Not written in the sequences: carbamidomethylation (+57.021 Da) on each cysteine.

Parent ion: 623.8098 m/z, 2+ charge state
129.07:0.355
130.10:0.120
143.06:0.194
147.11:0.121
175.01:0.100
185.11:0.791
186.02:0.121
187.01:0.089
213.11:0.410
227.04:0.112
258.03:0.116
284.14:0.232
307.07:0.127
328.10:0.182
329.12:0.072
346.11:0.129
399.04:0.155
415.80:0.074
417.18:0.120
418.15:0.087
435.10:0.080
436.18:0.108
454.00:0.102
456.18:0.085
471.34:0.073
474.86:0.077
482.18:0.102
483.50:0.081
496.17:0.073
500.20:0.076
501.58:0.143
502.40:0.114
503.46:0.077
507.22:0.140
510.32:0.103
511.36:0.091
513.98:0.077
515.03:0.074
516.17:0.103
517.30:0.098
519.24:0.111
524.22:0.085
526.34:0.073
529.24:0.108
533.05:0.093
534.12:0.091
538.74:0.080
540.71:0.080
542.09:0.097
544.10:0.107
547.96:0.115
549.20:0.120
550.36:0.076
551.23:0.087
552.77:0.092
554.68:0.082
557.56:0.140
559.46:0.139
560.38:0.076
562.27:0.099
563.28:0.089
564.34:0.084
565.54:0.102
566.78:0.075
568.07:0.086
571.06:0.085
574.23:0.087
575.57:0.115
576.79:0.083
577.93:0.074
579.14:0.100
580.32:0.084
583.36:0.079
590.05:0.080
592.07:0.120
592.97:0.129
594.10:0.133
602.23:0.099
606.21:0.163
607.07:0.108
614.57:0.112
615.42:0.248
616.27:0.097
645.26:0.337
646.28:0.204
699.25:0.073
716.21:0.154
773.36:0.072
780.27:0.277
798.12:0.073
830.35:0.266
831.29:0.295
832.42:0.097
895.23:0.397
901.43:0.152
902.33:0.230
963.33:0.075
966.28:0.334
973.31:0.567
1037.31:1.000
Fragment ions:
y1+ +K 147.11
y2+ +C 307.07
y3+ +Q 435.10
y5+ +PI 645.26
y6+ +K 773.36
y7+ +G 830.35
y7++ 415.80
y8+ +A 901.43
y10++ +DT 559.46
b3+ +[Acetyl]-SDT 346.11
b6+ +AGK 602.23
b7+ +P 699.25
y1-H2O+ 129.07
b2-H2O+ 227.04
b3-H2O+ 328.10
b4-H2O+ 399.04
b5-H2O+ 456.18
b4+ or y3-H2O+ 417.18
Candidate sequences:
  [Acetyl]-SDTAGKPIQCK: 99%
PTMs: acetylation on the N-terminus
Theoretical neutral mass: 1245.6023 Da
Precursor error: +2.2 ppm
Matched intensity: 18%
Cleavages seen: 9 of 10
Protein: S-(hydroxymethyl)glutathione dehydrogenase (A0A913XAR3)
Protein's organism: Exaiptasia diaphana
Residues whose order the peaks leave open: D2-T3

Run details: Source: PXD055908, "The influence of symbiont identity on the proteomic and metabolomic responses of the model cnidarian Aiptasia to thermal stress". Sample organism: Exaiptasia diaphana. Experimental condition: material: host tissue fraction (symbionts removed). Proteins were digested with trypsin. Instrument: Orbitrap Fusion Lumos (fragmentation by HCD). The fragment scans are low resolution (about ±0.5 m/z).